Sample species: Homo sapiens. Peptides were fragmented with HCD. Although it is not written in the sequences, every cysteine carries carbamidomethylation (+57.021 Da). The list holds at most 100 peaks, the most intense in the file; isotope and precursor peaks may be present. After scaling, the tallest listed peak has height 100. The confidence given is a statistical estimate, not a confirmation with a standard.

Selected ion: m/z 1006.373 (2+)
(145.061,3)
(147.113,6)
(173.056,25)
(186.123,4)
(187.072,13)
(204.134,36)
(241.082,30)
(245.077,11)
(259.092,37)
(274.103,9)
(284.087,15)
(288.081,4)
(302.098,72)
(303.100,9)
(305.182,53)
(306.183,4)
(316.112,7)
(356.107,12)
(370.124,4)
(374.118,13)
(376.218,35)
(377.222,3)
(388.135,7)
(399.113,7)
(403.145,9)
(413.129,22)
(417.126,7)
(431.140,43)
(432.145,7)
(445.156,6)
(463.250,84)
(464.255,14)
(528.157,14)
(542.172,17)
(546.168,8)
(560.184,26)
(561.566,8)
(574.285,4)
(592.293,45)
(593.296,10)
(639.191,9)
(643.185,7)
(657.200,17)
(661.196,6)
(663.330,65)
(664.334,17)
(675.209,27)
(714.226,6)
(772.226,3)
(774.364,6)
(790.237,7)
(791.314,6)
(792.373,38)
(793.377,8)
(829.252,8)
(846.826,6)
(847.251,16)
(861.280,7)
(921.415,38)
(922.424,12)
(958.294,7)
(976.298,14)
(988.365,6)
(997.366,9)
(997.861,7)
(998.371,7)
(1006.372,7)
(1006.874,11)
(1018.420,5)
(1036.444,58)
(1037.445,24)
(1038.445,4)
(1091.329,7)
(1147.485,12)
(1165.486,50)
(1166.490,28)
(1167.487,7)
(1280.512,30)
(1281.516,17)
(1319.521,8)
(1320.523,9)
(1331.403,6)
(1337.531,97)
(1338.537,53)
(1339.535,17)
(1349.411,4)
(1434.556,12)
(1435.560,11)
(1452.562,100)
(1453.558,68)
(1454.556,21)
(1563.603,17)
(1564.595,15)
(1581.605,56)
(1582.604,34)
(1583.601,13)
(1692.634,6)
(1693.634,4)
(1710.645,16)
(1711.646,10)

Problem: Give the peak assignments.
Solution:
  147.113 y1 +K
  204.134 y2 +G
  305.182 y3 +T
  376.218 y4 +A
  463.250 y5 +S
  592.293 y6 +E
  663.330 y7 +A
  792.373 y8 +E
  921.415 y9 +E
  1036.444 y10 +D
  1165.486 y11 +E
  1280.512 y12 +D
  1337.531 y13 +G
  1452.562 y14 +D
  1581.605 y15 +E
  1710.645 y16 +E
  173.056 b2 +DG
  302.098 b3 +E
  431.140 b4 +E
  560.184 b5 +E
  675.209 b6 +D
  847.251 b8 +GD
  976.298 b9 +E
  1091.329 b10 +D
  1349.411 b12 +EE
  186.123 y2-H2O
  574.285 y6-H2O
  774.364 y8-H2O
  1319.521 y13-H2O
  1434.556 y14-H2O
  1563.603 y15-H2O
  1692.634 y16-H2O
  846.826 y16-H2O++
  284.087 b3-H2O
  413.129 b4-H2O
  542.172 b5-H2O
  657.200 b6-H2O
  714.226 b7-H2O
  829.252 b8-H2O
  958.294 b9-H2O
  1331.403 b12-H2O
  145.061 a2
  274.103 a3
  403.145 a4
  997.366 prec-H2O++
  1006.372 prec++
  187.072 internal-GE
  241.082 internal-EE-H2O
  245.077 internal-ED
  259.092 internal-EE
  288.081 internal-DGD
  316.112 internal-GEE
  356.107 internal-EED-H2O
  370.124 internal-EEE-H2O
  374.118 internal-EED
  388.135 internal-EEE
  417.126 internal-EDGD
  445.156 internal-GEEE
  303.100 b3 isotope
  306.183 y3 isotope
  377.222 y4 isotope
  432.145 b4 isotope
  464.255 y5 isotope
  593.296 y6 isotope
  664.334 y7 isotope
  793.377 y8 isotope
  922.424 y9 isotope
  997.861 prec-H2O++ isotope
  998.371 prec-H2O++ 2nd isotope
  1006.874 prec++ isotope
  1037.445 y10 isotope
  1038.445 y10 2nd isotope
  1166.490 y11 isotope
  1167.487 y11 2nd isotope
  1281.516 y12 isotope
  1320.523 y13-H2O isotope
  1338.537 y13 isotope
  1339.535 y13 2nd isotope
  1435.560 y14-H2O isotope
  1453.558 y14 isotope
  1454.556 y14 2nd isotope
  1564.595 y15-H2O isotope
  1582.604 y15 isotope
  1583.601 y15 2nd isotope
  1693.634 y16-H2O isotope
  1711.646 y16 isotope

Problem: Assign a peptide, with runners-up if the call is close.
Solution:
1. DGEEEDGDEDEEAESATGK [99%]

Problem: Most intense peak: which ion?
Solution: m/z 1452.562 corresponds to y14, i.e. the last 14 residues (DGDEDEEAESATGK), charge 1+.

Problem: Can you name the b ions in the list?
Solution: b2, b3, b4, b5, b6, b8, b9, b10 and b12.

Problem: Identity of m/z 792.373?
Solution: m/z 792.373: y8, the last 8 residues (EAESATGK), charge 1+.